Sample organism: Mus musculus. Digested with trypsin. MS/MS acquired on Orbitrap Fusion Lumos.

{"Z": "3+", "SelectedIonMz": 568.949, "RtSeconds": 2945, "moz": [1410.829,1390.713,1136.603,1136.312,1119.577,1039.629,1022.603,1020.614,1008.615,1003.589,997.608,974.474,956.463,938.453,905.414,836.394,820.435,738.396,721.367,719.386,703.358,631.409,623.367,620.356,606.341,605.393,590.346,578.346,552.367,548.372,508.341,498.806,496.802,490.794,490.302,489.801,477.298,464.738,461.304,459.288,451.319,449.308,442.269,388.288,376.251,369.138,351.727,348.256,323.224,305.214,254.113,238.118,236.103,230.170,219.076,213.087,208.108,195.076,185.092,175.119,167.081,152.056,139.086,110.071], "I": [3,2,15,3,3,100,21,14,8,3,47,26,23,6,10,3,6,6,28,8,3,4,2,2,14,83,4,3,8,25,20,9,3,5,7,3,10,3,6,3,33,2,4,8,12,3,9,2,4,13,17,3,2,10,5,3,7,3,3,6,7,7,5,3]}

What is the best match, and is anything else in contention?
[TMTpro]-ATEDDS[Phospho]PPGK[TMTpro]
Match confidence: firm, 99%

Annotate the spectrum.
[(305.214, "whole tag"), (348.256, "a1"), (351.727, "y4++"), (376.251, "b1"), (449.308, "a2"), (451.319, "y1"), (459.288, "b2-H2O"), (477.298, "b2"), (508.341, "y2"), (578.346, "a3"), (605.393, "y3"), (606.341, "b3"), (703.358, "b4-H2O"), (721.367, "b4"), (836.394, "b5"), (905.414, "b6-H3PO4")]

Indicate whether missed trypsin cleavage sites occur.
It has none.